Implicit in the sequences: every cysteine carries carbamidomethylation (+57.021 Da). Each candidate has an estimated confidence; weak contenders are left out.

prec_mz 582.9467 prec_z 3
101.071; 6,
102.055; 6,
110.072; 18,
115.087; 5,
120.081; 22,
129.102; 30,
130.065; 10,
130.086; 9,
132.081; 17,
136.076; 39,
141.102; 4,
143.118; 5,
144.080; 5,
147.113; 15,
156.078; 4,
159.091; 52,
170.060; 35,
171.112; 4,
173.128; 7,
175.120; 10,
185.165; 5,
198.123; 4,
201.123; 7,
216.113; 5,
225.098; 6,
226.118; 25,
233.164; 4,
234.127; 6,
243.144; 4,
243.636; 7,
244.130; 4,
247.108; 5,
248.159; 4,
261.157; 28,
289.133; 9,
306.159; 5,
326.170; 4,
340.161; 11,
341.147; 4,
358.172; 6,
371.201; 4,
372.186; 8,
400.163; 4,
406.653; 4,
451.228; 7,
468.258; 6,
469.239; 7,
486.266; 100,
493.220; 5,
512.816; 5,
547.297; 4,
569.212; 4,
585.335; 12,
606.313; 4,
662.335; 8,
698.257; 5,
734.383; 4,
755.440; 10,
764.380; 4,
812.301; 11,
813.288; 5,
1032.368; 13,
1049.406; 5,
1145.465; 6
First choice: WFN[Deamidated]HENYGLVPQNK (0.85)
Modifications: deamidation on N3; Explained intensity: 69%; Species: Mus musculus; Neutral mass: 1745.818 Da
Marked peaks: 101.07 = immonium Q | 102.06 = immonium E | 110.07 = immonium H | 120.08 = immonium F | 129.10 = y1-H2O | 130.09 = y1-NH3 | 136.08 = immonium Y | 143.12 = GL-CO internal | 147.11 = y1 | 159.09 = immonium W | 171.11 = GL internal | 198.12 = PQ-CO internal | 226.12 = PQ internal | 243.14 = y2-H2O | 243.64 = y4++ | 244.13 = y2-NH3 | 261.16 = y2 | 306.16 = a2 | 340.16 = PQN internal | 371.20 = y3-H2O | 372.19 = y3-NH3 | 400.16 = FN[Deamidated]H internal | 406.65 = b6-NH3++ | 468.26 = y4-H2O | 469.24 = y4-NH3 | 486.27 = y4 | 569.21 = b4-NH3 | 585.34 = y5 | 698.26 = b5-NH3 | 755.44 = y7 | 812.30 = b6-NH3 | 1049.41 = b8 | 1145.47 = b9-NH3

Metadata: Origin (species): Mus musculus. Sample details: genotype: wild type; material: lung; extract: integral membrane fraction (carbonate-extracted); time: adult. Proteolytic enzyme: trypsin.